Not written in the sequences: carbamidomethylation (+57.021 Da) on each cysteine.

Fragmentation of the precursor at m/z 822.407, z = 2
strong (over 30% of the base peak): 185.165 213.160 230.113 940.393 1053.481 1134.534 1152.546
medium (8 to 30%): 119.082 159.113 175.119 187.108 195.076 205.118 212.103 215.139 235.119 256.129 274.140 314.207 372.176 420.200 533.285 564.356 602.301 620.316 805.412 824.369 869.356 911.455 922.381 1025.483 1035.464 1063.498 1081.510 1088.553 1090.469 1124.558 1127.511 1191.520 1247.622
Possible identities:
#1 VLTQM[Oxidation]GSPHNAISSVS (fairly confident, 90%)
Modifications: oxidation on M5; Matched intensity: 61%; Backbone bonds with an ion: 6 of 15; Observed mass: 1642.799 Da
Fragment assignments:
185.165 → a2
187.108 → y2-H2O
205.118 → y2
212.103 → internal-TQ-H2O
213.160 → b2
215.139 → internal-LT
230.113 → internal-TQ
235.119 → internal-PH
274.140 → y3-H2O
314.207 → b3
420.200 → internal-PHNA
533.285 → internal-PHNAI
620.316 → internal-PHNAIS
911.455 → y9
1063.498 → b10-H2O
1081.510 → b10
1088.553 → b11-CH4SO
1124.558 → a11
1134.534 → b11-H2O
1152.546 → b11
1247.622 → b12-H2O

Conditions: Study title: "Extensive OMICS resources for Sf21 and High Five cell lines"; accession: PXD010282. The study's record names Spodoptera frugiperda and Trichoplusia ni. Protein digestion was performed with trypsin. Multiply charged fragments may be listed at their singly charged m/z, since the data were charge-deconvoluted.